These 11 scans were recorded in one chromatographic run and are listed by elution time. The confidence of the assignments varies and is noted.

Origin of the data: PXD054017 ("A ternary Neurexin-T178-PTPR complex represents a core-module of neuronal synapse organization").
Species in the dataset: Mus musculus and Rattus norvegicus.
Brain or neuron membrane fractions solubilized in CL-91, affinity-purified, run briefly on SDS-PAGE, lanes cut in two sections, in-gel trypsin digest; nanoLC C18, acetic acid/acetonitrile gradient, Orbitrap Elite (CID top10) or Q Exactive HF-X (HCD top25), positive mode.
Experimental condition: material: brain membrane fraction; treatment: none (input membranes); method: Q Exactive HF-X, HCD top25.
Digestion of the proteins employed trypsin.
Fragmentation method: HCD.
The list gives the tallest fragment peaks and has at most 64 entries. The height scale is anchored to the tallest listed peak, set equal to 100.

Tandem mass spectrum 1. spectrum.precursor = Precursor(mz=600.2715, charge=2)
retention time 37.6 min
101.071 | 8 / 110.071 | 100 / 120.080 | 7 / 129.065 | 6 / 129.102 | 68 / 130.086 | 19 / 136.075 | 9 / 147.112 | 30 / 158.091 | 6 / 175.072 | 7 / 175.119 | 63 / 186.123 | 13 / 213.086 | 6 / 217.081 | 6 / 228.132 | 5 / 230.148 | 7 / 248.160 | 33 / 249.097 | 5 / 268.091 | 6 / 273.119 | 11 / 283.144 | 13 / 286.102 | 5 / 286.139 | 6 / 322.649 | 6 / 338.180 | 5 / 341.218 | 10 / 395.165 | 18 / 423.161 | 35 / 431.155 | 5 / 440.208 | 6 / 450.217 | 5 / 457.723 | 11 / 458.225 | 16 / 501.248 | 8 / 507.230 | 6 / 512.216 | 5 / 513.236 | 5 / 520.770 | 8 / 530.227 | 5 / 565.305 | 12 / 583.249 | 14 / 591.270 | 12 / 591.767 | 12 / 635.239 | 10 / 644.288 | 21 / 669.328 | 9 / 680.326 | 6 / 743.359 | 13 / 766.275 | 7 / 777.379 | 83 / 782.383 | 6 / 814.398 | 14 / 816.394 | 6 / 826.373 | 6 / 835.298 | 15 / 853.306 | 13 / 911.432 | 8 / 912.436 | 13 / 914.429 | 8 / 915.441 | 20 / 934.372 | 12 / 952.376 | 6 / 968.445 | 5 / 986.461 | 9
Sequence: (fo)-EQHPDMSVTK
Certainty: 75%
Assigned peaks:
ion	m/z
immonium Q	101.071
immonium H	110.071
y1-H2O+	129.102
y1-NH3+	130.086
y1+	147.112
internal PD	213.086
y2-H2O+	230.148
y2+	248.160
b2-H2O+	268.091
b2+	286.102
a3+	395.165
b3+	423.161
internal PDMS	431.155
y8++	457.723
y9-NH3++	513.236
internal PDMSV	530.227
y5+	565.305
p-H2O++	591.270
p-H2O++ 13C	591.767
b5+	635.239
y6+	680.326
b6+	766.275
y7+	777.379
b7-H2O+	835.298
b7+	853.306
y8+	914.429
b8-H2O+	934.372
b8+	952.376

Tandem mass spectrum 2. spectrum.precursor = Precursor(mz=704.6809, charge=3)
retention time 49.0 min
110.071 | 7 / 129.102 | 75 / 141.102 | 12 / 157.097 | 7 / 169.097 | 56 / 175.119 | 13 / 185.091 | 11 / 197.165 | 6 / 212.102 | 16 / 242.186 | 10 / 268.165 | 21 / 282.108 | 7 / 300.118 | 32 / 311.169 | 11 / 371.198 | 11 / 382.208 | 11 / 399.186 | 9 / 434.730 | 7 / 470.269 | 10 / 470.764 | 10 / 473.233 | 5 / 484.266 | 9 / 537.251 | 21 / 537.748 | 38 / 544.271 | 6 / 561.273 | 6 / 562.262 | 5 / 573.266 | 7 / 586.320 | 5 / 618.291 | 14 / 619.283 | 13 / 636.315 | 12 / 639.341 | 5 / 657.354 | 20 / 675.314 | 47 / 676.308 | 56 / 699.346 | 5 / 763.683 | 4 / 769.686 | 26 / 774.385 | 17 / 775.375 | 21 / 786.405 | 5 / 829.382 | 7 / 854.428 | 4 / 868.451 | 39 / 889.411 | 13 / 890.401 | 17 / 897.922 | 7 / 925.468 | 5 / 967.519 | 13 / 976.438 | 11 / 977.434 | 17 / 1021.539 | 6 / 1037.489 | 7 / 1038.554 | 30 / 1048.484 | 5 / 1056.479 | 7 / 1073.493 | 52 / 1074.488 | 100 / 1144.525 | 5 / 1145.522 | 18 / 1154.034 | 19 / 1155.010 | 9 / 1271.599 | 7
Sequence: IKTDGAAPNVAPSDVGGGGGTN(deam)R
Certainty: 85%
Error: -1.6 ppm; Cleavages seen: 13 of 22; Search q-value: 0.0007; Residues whose order the peaks leave open: I1-K2, T3-A6, P8-N9, G18-N22
Assigned peaks:
ion	m/z
internal VG-CO	129.102
internal AP-CO	141.102
internal VG	157.097
internal AP	169.097
y1+	175.119
internal PS	185.091
internal PN	212.102
b2+	242.186
internal VAP	268.165
internal PSD-H2O	282.108
internal PSD	300.118
internal PNV	311.169
internal APNV	382.208
internal PSDV	399.186
b9++	434.730
b10++	484.266
y12++	537.748
y6+	562.262
y13++	573.266
b6+	586.320
y7+	619.283
b7-H2O+	639.341
b7+	657.354
y8+	676.308
y9+	775.375
b9+	868.451
y10+	890.401
b10+	967.519
y11+	977.434
b11-NH3+	1021.539
b11+	1038.554
y12-H2O+	1056.479
y12+	1074.488
y13+	1145.522

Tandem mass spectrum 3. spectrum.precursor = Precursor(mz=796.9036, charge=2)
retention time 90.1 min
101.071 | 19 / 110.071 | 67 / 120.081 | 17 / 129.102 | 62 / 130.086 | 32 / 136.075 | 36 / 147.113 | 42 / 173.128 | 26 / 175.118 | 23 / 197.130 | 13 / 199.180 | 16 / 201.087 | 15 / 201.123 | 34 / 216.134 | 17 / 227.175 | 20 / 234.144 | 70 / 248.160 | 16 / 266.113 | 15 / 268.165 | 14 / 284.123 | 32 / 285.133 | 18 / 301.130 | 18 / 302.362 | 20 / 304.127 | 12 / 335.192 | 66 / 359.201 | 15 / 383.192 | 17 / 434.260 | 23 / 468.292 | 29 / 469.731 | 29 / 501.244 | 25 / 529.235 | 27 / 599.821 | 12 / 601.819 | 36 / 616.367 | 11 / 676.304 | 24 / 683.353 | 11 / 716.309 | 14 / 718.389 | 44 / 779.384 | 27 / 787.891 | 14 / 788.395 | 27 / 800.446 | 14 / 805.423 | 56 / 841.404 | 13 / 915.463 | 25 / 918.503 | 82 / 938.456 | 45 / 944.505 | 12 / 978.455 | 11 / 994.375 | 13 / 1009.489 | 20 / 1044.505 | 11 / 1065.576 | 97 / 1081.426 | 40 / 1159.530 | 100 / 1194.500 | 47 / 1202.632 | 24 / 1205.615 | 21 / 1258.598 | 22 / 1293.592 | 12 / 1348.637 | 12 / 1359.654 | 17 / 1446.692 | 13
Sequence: (fo)-RIGIFGQDEDVTSK
Certainty: 35%
Assigned peaks:
ion	m/z
immonium Q	101.071
immonium F	120.081
y1-H2O+	129.102
y1-NH3+	130.086
y1+	147.113
y2-H2O+	216.134
y2+	234.144
y3+	335.192
y4+	434.260
b4+	468.292
p-H2O++	787.891
p-NH3++	788.395
b7+	800.446
b8+	915.463
y9+	978.455
b9+	1044.505
b10+	1159.530
b11+	1258.598
b12+	1359.654
b13+	1446.692

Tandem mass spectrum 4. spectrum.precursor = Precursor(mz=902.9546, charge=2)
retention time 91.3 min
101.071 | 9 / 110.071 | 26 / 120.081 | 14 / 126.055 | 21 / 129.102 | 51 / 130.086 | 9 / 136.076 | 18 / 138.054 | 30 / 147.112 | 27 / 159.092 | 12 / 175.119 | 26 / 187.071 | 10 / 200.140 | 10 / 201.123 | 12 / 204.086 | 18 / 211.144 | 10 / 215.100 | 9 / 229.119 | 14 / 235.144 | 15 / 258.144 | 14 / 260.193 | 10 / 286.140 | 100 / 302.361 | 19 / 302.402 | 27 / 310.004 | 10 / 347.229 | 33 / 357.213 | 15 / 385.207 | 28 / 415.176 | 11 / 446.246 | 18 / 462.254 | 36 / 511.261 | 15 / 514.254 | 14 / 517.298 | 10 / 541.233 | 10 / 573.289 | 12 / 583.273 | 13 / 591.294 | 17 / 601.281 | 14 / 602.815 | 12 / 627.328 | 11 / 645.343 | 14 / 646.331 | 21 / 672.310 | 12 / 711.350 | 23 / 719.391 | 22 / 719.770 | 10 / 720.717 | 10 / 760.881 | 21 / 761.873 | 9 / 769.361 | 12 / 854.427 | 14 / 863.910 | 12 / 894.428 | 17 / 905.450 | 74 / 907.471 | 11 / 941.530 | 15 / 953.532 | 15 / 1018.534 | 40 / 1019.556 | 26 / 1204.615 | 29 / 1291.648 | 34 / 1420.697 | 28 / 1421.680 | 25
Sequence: ADVVESWIGEKEN(deam)SLK
Certainty: 99%
Error: +3.1 ppm; Cleavages seen: 13 of 15; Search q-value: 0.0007; Residues whose order the peaks leave open: A1-D2, G9-E10
Assigned peaks:
ion	m/z
y1-H2O+	129.102
y1-NH3+	130.086
y1+	147.112
immonium W	159.092
b2+	187.071
internal SL	201.123
internal DV	215.100
internal VE	229.119
a3+	258.144
y2+	260.193
b3+	286.140
y3+	347.229
a4+	357.213
b4+	385.207
y4+	462.254
b5+	514.254
y5-H2O+	573.289
b6-H2O+	583.273
y5+	591.294
b6+	601.281
y10++	602.815
y11++	646.331
b12++	672.310
y6+	719.391
b7-H2O+	769.361
p-NH3++	894.428
y8+	905.450
y9+	1018.534
y10+	1204.615
y11+	1291.648
y12+	1420.697
y12+ 13C	1421.680

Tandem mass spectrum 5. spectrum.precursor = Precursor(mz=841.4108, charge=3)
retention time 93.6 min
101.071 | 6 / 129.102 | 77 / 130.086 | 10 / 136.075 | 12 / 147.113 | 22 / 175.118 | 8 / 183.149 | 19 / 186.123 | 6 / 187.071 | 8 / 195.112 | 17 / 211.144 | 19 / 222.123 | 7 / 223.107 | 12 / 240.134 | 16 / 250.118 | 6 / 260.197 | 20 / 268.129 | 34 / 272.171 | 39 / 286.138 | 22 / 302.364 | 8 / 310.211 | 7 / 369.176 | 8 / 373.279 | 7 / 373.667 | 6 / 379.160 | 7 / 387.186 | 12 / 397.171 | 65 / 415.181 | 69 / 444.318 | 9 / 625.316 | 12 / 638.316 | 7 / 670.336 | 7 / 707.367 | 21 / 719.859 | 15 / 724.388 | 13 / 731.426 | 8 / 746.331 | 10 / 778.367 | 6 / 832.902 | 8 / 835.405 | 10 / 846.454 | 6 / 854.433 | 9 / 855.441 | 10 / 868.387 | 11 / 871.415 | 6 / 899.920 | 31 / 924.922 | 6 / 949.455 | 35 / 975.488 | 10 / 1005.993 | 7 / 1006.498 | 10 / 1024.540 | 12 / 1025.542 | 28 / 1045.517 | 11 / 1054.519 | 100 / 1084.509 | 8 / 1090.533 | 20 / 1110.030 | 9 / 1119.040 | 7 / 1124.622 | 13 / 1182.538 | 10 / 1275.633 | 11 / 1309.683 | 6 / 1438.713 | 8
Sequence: (fo)-EKEPIVGSTDYGKDEDSAEALLK
Certainty: 85%
Runners-up: EK(fo)EPIVGSTDYGKDEDSAEALLK [5%]
Error: +1.4 ppm; Cleavages seen: 16 of 22; Residues whose order the peaks leave open: E1-K2, S8-D10, G12-K13, S17-E19
Assigned peaks under the best match:
ion	m/z
y1-H2O+	129.102
y1-NH3+	130.086
immonium Y	136.075
y1+	147.113
internal PI-CO	183.149
internal GK	186.123
internal PI	211.144
y2+	260.197
b2-H2O+	268.129
b2+	286.138
internal PIV	310.211
y3+	373.279
a3+	387.186
b3-H2O+	397.171
b3+	415.181
y4+	444.318
b5+	625.316
y12++	638.316
b6-NH3+	707.367
y13++	719.859
b6+	724.388
y7+	731.426
p-H2O+++	835.405
y8+	846.454
y16++	871.415
y17++	899.920
y18++	949.455
y9+	975.488
y19++	1005.993
y19++ 13C	1006.498
y20-H2O++	1045.517
y20++	1054.519
b10+	1084.509
y10+	1090.533
y21-H2O++	1110.030
y21++	1119.040
y12+	1275.633
y13+	1438.713

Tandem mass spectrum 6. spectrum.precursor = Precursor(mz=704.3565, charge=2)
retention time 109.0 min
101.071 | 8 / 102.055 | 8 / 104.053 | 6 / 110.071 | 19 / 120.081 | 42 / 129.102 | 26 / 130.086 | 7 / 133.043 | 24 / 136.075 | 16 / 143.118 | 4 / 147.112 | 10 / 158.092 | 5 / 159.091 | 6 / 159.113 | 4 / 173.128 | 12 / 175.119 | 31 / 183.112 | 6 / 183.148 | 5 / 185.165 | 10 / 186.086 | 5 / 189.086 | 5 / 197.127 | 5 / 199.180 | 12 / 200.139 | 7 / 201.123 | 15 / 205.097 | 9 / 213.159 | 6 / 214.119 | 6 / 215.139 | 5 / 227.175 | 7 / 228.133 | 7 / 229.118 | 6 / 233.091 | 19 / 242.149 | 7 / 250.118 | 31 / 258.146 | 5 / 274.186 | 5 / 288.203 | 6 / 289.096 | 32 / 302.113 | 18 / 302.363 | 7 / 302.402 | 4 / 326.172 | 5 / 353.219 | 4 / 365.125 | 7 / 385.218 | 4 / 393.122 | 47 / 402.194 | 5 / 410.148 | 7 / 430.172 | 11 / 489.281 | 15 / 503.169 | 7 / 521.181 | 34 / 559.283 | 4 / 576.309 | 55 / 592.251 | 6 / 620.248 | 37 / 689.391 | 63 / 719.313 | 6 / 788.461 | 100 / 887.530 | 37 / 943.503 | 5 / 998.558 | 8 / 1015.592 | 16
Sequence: (fo)-GFC(cam)QVVISSNLR
Certainty: 90%
Error: +0.6 ppm; Cleavages seen: 9 of 11; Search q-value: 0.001; Residues whose order the peaks leave open: G1-F2, S9-N10
Assigned peaks:
ion	m/z
immonium Q	101.071
immonium F	120.081
immonium C(cam)	133.043
y1-NH3+	158.092
internal IS-CO	173.128
y1+	175.119
internal IS-H2O	183.112
internal VI-CO	185.165
internal QV-CO	200.139
internal IS	201.123
a2+	205.097
internal VI	213.159
internal QV	228.133
b2+	233.091
y2+	288.203
internal C(cam)Q	289.096
a3+	365.125
y3-NH3+	385.218
b3+	393.122
internal ISSN	402.194
y4+	489.281
b4-H2O+	503.169
b4+	521.181
y5-NH3+	559.283
y5+	576.309
a5+	592.251
b5+	620.248
y6+	689.391
b6+	719.313
y7+	788.461
y8+	887.530
y9-NH3+	998.558
y9+	1015.592

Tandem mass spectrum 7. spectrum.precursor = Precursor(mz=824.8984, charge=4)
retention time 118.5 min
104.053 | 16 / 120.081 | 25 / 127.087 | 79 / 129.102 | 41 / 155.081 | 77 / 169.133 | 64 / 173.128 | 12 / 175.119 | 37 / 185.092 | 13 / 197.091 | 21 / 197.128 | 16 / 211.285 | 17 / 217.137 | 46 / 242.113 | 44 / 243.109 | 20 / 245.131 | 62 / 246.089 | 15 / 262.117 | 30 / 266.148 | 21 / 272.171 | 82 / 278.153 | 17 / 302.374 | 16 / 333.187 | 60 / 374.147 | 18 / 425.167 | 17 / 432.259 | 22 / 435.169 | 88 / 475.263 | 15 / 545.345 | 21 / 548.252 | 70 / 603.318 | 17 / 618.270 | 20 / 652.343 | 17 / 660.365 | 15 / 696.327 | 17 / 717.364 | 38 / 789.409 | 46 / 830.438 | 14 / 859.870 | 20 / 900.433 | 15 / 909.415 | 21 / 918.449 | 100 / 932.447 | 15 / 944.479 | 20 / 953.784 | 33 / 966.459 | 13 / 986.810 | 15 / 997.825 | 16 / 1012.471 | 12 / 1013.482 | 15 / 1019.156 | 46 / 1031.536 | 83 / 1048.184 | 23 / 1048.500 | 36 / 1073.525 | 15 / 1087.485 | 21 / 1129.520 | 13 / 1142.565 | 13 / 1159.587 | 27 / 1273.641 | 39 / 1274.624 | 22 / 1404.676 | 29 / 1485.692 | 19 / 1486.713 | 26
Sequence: GPSPVSSEGIKDFFSM(ox)KPEWENLNQSNVR at M+1
Certainty: 75%
Runners-up: GPSP(ox)VSSEGIKDFFSMKPEWENLNQSNVR at M+1 [10%]
Assigned peaks under the best match:
ion	m/z
immonium M	104.053
immonium F	120.081
a2+	127.087
b2+	155.081
y1+	175.119
b3+	242.113
y4+	475.263
y5+	603.318
y6+	717.364
y7+	830.438
y8+	944.479
y9+	1073.525
y12+	1485.692
y12+ 13C	1486.713

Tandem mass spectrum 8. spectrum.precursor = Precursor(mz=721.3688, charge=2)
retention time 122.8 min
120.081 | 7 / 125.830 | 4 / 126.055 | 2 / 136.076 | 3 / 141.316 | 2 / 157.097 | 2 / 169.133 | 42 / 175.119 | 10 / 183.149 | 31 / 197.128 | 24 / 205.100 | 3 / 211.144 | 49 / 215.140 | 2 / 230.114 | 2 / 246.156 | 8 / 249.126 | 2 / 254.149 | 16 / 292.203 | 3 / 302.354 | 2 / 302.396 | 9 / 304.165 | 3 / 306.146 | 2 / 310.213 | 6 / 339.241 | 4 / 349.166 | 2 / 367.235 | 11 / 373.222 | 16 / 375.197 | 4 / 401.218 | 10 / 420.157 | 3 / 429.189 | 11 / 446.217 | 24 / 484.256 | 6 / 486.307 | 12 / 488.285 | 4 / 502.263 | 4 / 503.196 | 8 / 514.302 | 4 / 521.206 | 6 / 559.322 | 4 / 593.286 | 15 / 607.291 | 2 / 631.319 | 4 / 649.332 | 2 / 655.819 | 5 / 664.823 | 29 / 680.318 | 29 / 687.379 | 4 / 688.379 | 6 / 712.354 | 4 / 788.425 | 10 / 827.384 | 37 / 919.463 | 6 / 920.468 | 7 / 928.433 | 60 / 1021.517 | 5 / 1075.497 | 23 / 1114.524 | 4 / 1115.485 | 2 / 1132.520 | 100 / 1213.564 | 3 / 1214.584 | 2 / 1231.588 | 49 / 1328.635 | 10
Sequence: LPVGFTFSFPC(pam)R
Certainty: 75%
Assigned peaks:
ion	m/z
immonium F	120.081
internal VG	157.097
internal PV-CO	169.133
y1+	175.119
a2+	183.149
internal PV	197.128
internal GF	205.100
b2+	211.144
internal FT	249.126
internal PVG	254.149
b3-H2O+	292.203
internal VGF	304.165
internal GFT	306.146
b3+	310.213
a4+	339.241
y2+	349.166
b4+	367.235
internal PVGF	401.218
y3-NH3+	429.189
y3+	446.217
a5+	486.307
internal PVGFT	502.263
b5+	514.302
y4+	593.286
y10-H2O++	607.291
internal PVGFTF	649.332
y11-H2O++	655.819
y11++	664.823
y5+	680.318
p-H2O++	712.354
y6+	827.384
y7+	928.433
y8+	1075.497
y9-H2O+	1114.524
y9-NH3+	1115.485
y9+	1132.520
y10-H2O+	1213.564
y10-H2O+ 13C	1214.584
y10+	1231.588
y11+	1328.635

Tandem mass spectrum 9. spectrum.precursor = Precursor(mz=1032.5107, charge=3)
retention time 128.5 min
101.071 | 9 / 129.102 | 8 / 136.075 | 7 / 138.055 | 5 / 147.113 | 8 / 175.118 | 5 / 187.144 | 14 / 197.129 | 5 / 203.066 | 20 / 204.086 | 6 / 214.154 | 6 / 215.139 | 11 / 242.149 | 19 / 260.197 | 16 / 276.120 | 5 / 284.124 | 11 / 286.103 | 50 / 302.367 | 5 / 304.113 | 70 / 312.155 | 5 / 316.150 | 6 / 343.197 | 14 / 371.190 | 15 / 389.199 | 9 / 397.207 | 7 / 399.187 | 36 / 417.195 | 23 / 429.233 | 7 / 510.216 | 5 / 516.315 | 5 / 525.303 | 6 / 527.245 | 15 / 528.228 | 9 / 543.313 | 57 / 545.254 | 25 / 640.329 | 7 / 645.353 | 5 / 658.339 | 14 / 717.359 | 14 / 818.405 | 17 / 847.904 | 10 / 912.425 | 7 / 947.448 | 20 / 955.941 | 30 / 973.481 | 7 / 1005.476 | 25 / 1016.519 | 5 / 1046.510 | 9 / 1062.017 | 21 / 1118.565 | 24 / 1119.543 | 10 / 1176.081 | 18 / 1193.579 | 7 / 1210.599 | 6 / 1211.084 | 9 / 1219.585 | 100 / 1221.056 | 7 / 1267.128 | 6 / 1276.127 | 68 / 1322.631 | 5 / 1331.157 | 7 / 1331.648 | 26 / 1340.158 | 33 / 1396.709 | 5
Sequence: SDTLQISDLLVSESREEFVETC(pam)PGELK
Certainty: 75%
Assigned peaks:
ion	m/z
immonium Q	101.071
y1-H2O+	129.102
y1+	147.113
internal TL-CO	187.144
internal TL-H2O	197.129
b2+	203.066
internal LQ-CO	214.154
internal TL	215.139
internal LQ	242.149
y2+	260.197
a3+	276.120
internal PGE	284.124
b3-H2O+	286.103
b3+	304.113
internal ISD	316.150
internal TLQ	343.197
a4+	389.199
internal PGEL	397.207
b4-H2O+	399.187
b4+	417.195
y4-NH3+	429.233
y5-H2O+	525.303
b5-H2O+	527.245
b5-NH3+	528.228
y5+	543.313
b5+	545.254
b6-H2O+	640.329
b6+	658.339
y6+	717.359
y7+	818.405
y14++	847.904
y15++	912.425
y8+	947.448
y16++	955.941
b9+	973.481
y17++	1005.476
y9+	1046.510
y18++	1062.017
y19++	1118.565
y20++	1176.081
y10+	1193.579
y21-NH3++	1211.084
y21++	1219.585
y22-H2O++	1267.128
y22++	1276.127
y11+	1322.631
y23-H2O++	1331.157
y23-NH3++	1331.648
y23++	1340.158
y24++	1396.709

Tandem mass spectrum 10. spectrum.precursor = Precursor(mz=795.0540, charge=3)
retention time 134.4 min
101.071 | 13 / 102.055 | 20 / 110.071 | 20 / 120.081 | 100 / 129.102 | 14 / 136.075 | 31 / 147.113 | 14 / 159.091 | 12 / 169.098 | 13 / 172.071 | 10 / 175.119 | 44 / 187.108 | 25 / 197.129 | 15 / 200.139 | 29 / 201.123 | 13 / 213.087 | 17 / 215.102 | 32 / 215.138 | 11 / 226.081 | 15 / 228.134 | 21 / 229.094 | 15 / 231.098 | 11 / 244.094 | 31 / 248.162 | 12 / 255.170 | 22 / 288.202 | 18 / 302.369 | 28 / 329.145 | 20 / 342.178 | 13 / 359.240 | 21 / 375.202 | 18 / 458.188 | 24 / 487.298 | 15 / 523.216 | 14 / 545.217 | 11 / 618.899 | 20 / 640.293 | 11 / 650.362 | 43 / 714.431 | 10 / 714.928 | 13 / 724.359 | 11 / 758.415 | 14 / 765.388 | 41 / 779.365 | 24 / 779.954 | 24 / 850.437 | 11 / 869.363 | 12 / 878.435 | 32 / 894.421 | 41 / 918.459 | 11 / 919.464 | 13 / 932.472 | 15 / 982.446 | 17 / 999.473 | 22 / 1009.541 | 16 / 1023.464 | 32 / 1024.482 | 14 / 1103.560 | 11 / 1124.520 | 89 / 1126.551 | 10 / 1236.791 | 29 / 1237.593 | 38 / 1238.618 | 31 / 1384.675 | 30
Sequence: S(fo)VNESLNNLFITEEDYQALR
Certainty: 55%
Runners-up: (fo)-SVNESLNNLFITEEDYQALR [25%]
Assigned peaks under the best match:
ion	m/z
immonium Q	101.071
immonium E	102.055
immonium F	120.081
immonium Y	136.075
y1+	175.119
a2+	187.108
internal IT-H2O	197.129
internal LN-CO	200.139
internal SL	201.123
internal TE-H2O	213.087
b2+	215.102
internal IT	215.138
internal NE-H2O	226.081
internal LN	228.134
internal NN	229.094
internal TE	231.098
internal NE	244.094
y2+	288.202
b3+	329.145
internal LNN	342.178
y3+	359.240
internal NLF	375.202
b4+	458.188
y4+	487.298
b5+	545.217
b6-H2O+	640.293
y5+	650.362
y6+	765.388
b8-NH3+	869.363
y7+	894.421
b9-NH3+	982.446
b9+	999.473
y8+	1023.464
y8+ 13C	1024.482
y9+	1124.520
y10+	1237.593
y11+	1384.675

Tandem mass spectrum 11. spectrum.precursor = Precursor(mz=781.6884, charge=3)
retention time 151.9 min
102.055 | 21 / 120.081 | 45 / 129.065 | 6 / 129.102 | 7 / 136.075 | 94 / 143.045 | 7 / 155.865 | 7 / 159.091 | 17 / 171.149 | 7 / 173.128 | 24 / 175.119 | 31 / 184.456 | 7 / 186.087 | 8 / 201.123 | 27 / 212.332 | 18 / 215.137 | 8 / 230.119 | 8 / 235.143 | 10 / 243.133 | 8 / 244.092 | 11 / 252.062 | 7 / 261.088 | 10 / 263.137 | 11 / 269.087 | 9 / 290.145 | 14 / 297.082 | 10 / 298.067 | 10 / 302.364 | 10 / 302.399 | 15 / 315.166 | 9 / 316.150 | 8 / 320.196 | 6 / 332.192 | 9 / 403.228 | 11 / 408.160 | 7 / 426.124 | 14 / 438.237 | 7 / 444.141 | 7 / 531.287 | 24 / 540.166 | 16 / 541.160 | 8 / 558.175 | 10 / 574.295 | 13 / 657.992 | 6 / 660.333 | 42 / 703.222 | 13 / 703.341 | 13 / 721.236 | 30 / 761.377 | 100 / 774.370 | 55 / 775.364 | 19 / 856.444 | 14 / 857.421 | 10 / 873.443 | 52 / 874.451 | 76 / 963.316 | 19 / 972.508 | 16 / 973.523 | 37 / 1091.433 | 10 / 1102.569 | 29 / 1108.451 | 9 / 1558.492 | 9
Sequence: (fo)-NGDENYMEFLEVLTEQLDR
Certainty: 85%
Error: +2.6 ppm; Cleavages seen: 13 of 18; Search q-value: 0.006; Residues whose order the peaks leave open: G2-E4, M7-L10
Assigned peaks:
ion	m/z
immonium E	102.055
immonium F	120.081
immonium Y	136.075
b1+	143.045
y1+	175.119
internal LT	215.137
internal LE	243.133
internal EN	244.092
internal ME	261.088
y2+	290.145
b3-H2O+	297.082
b3-NH3+	298.067
y3+	403.228
internal MEF	408.160
b4-H2O+	426.124
b4+	444.141
y4+	531.287
b5-H2O+	540.166
b5-NH3+	541.160
b5+	558.175
y5+	660.333
b6-H2O+	703.222
b6+	721.236
y6+	761.377
y7-H2O+	856.444
y7-NH3+	857.421
y7+	874.451
b8-H2O+	963.316
y8+	973.523
y9+	1102.569